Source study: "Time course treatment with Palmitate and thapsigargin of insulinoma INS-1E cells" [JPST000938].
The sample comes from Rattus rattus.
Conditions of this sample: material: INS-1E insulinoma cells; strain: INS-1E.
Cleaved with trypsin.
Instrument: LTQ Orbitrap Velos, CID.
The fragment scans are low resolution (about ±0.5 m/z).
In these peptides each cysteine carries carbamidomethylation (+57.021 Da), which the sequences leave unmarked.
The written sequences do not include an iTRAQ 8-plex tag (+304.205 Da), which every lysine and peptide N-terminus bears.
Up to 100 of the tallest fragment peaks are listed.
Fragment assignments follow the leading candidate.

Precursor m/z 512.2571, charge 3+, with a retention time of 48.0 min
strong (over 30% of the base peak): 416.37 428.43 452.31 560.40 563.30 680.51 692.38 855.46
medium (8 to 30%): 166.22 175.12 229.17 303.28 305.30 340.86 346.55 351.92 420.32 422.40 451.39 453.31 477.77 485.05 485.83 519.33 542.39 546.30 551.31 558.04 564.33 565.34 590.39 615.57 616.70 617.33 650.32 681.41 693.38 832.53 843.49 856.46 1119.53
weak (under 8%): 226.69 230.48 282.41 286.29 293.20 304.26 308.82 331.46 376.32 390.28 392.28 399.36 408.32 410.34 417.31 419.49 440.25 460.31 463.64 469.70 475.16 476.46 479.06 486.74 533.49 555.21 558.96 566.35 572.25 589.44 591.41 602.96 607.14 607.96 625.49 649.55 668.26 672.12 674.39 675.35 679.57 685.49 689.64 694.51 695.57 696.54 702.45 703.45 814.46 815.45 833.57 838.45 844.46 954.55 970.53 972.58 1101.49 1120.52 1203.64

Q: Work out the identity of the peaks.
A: y1 +R 175.12 | y2 +Q 303.28 | y3 +L 416.37 | y4 +M(ox) 563.30 | y5 +E 692.38 | y5++ 346.55 | y6 +Y 855.46 | y6++ 428.43 | y7 +D 970.53 | y8++ +L 542.39 | b1 +M(ox) 452.31 | b2 +L 565.34 | b3 +D 680.51 | b3++ 340.86 | b4 +Y 843.49 | b4++ 422.40 | b5 +E 972.58 | b6 +M(ox) 1119.53 | b6++ 560.40 | b7++ +L 616.70 | y4-NH3 546.30 | y5-H2O 674.39 | b6-H2O 1101.49 | b6-H2O++ 551.31 | y3 isotope 417.31 | b1 isotope 453.31 | y4 isotope 564.33 | b2 isotope 566.35 | b3 isotope 681.41 | y5 isotope 693.38 | b4 isotope 844.46 | y6 isotope 856.46 | b6 isotope 1120.52

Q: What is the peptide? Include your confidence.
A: M(ox)LDYEM(ox)LQR - 0.99

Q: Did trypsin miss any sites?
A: Zero.

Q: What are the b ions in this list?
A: b1, b2, b3, b4, b5, b6 and b7.

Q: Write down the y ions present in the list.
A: y1, y2, y3, y4, y5, y6, y7 and y8.

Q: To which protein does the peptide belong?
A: CAP-Gly domain-containing linker protein 2 (Clip2, O55156, Rattus norvegicus), residues 763 to 771.